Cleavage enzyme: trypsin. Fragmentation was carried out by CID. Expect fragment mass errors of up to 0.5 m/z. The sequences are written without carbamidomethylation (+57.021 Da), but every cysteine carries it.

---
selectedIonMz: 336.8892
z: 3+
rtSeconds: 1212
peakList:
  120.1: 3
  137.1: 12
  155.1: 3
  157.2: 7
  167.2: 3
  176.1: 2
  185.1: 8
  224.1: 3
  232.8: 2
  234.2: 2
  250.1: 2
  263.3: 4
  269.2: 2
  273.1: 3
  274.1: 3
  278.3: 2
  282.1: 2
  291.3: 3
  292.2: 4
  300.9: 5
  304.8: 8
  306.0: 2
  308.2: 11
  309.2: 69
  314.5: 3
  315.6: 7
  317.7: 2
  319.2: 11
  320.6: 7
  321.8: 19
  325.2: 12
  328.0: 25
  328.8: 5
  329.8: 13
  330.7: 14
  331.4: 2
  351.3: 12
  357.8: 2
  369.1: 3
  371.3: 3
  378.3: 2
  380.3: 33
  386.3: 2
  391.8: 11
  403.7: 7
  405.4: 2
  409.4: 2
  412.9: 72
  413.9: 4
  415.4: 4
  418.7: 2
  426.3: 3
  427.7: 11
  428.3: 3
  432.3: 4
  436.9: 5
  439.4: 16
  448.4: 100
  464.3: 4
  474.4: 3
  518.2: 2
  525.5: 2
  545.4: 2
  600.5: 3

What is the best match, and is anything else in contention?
{"LASHK(+8.01)LPVK(+8.01)": 0.99}

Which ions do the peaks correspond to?
155.1 (y1), 351.3 (y3), 464.3 (y4), 600.5 (y5), 412.9 (y7++), 448.4 (y8++), 185.1 (b2), 545.4 (b5), 329.8 (b6++), 427.7 (b8++), 137.1 (y1-H2O), 439.4 (y8-H2O++), 157.2 (a2)

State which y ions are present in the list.
y1, y3, y4, y5, y7 and y8.

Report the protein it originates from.
Large ribosomal subunit protein uL16 (rplP, A6QJ85), residues 120 to 128.